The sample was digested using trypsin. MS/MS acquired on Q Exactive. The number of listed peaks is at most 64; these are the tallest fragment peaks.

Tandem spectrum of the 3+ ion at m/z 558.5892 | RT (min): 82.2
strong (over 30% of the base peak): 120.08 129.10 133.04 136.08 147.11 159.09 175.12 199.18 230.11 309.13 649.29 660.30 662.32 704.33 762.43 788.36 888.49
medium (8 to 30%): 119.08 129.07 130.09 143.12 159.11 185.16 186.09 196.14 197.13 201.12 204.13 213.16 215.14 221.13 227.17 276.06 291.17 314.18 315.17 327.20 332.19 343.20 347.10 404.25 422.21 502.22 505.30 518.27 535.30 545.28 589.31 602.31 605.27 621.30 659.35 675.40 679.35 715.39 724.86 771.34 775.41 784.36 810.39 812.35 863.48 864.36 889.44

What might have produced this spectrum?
{"GNHIISGMC(cam)DAWQGK": 0.99}

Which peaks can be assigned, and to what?
147.11,y1
204.13,y2
332.19,y3
518.27,y4
589.31,y5
704.33,y6
864.36,y7
309.13,b3
422.21,b4
535.30,b5
679.35,b7
810.39,b8
129.10,y1-H2O
130.09,y1-NH3
314.18,y3-H2O
315.17,y3-NH3
662.32,b7-NH3
347.10,int(C(cam)DA)
133.04,immonium C(cam)
159.09,immonium W
Further peaks fit a co-eluting peptide: DRETFYTSGLTLGSK (3+), giving y3 291.17, y4 404.25, b4 502.22, y5 505.30, b5 649.29, y7 675.40, y8 762.43, b6 812.35, y9 863.48